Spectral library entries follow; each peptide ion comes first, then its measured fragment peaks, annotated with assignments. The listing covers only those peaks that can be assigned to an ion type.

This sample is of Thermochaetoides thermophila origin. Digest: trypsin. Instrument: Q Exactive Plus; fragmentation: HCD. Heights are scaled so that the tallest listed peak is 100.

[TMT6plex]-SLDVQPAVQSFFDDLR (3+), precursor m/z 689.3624
101.071,10.6 = imm. Q / 120.080,19.4 = imm. F / 169.097,18.0 = int. PA / 230.170,18.8 = cleaved tag /
288.202,34.7 = y2 / 403.229,9.6 = y3 / 545.312,76.3 = b3 / 644.380,45.7 = b4 /
665.325,11.5 = y5 / 772.439,100.0 = b5 / 812.393,16.0 = y6 / 899.424,39.2 = y7 /
940.529,17.9 = b7 / 1010.458,16.2 = y8-NH3 / 1027.482,32.8 = y8 / 1126.549,21.5 = y9 /
1294.640,25.7 = y11
How sure: almost certain, 99%

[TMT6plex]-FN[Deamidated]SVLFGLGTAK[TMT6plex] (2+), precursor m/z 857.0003
120.081,5.4 = imm. F / 230.170,36.1 = cleaved tag / 349.243,7.6 = a1 / 376.275,20.9 = y1 /
377.238,16.3 = b1 / 447.312,9.7 = y2 / 492.265,100.0 = b2 / 548.362,4.9 = y3 /
579.297,10.4 = b3 / 605.381,17.7 = y4 / 650.370,4.8 = a4 / 678.364,8.4 = b4 /
718.468,5.4 = y5 / 775.487,18.8 = y6 / 791.449,11.3 = b5 / 847.998,8.0 = precursor-H2O²⁺ /
922.556,15.8 = y7 / 938.518,8.2 = b6 / 995.538,6.6 = b7 / 1035.638,10.8 = y8 /
1108.623,3.8 = b8 / 1134.712,4.1 = y9 / 1203.731,3.9 = y10-H2O / 1221.739,47.5 = y10 /
1336.765,11.4 = y11
How sure: almost certain, 99%

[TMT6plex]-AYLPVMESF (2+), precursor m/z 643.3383
102.055,5.9 = imm. E / 104.053,19.0 = imm. M / 120.080,14.4 = imm. F / 166.086,28.4 = y1 /
169.133,3.0 = int. PV-CO / 189.086,2.0 = int. ES-CO / 197.128,3.7 = int. PV / 199.071,3.7 = int. ES-H2O /
217.081,3.2 = int. ES / 230.169,5.6 = cleaved tag / 233.095,5.1 = int. ME-CO / 235.107,4.6 = y2-H2O /
253.118,26.9 = y2 / 261.090,14.1 = int. ME / 301.206,7.5 = b1 / 328.168,2.5 = int. PVM /
330.111,2.3 = int. MES-H2O / 348.121,3.2 = int. MES / 436.275,4.0 = a2 / 464.269,28.0 = b2 /
549.359,7.8 = a3 / 577.353,95.1 = b3 / 674.406,13.8 = b4 / 745.479,17.1 = a5 /
773.474,100.0 = b5 / 876.519,4.7 = a6 / 904.514,23.4 = b6 / 1005.563,2.1 = a7 /
1033.556,8.9 = b7
How sure: almost certain, 99%